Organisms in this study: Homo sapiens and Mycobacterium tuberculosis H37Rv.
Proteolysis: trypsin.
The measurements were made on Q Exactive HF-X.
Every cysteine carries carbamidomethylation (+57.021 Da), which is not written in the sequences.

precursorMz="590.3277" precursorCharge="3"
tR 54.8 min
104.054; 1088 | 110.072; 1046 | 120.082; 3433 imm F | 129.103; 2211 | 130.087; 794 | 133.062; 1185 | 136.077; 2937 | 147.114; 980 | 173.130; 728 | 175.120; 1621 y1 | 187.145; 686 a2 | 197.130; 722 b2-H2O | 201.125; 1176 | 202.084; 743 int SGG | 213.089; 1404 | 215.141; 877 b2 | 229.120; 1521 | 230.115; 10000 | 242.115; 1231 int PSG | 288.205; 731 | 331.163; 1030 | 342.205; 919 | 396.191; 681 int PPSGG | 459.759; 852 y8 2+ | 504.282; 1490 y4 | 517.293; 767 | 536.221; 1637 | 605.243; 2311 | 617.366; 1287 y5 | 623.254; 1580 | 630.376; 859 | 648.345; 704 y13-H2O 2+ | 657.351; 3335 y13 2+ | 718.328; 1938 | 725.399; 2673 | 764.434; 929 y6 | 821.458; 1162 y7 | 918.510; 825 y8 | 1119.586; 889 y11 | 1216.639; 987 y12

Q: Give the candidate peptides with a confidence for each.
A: LTVAAPPSGGPGFLSIER [almost certain]

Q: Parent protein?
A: Complement C4-A (C4A, P0C0L4, Homo sapiens), residues 460 to 477 (other genes whose proteins hold it: 1).

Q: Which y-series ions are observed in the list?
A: y1, y4, y5, y6, y7, y8, y11, y12 and y13.

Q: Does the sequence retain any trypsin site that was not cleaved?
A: None.

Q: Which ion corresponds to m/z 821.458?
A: The ion observed at m/z 821.458 is y7. It represents the last 7 residues (GFLSIER), charge 1+.